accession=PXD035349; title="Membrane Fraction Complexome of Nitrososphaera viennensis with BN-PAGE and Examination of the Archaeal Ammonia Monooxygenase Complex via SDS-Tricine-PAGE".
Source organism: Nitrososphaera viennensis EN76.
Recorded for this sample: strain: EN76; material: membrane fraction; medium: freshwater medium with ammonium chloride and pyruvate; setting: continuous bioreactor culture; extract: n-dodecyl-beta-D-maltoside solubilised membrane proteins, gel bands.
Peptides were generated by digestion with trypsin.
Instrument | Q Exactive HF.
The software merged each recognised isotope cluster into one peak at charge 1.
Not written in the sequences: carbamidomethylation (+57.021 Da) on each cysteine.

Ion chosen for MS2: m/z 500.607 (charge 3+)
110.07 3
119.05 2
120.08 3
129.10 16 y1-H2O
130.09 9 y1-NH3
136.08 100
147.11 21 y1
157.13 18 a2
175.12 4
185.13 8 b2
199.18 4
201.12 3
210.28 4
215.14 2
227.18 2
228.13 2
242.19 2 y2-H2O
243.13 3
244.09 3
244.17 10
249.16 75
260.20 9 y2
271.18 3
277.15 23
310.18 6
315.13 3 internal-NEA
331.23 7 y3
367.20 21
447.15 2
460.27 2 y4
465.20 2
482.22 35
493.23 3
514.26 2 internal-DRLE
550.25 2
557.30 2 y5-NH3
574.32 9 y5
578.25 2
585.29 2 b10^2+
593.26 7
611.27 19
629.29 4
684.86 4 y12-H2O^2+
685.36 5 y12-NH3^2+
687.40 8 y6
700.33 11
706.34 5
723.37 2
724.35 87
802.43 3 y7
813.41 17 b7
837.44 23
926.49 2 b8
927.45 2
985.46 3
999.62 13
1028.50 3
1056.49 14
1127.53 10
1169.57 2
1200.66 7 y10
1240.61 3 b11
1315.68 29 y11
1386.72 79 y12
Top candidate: LADRLEDLNEALK
Probability: 0.99
Other contenders: none found
Cleavages seen: 10 of 12 | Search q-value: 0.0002 | Protein's organism: Nitrososphaera viennensis | Stretches of unproven order: R4-E6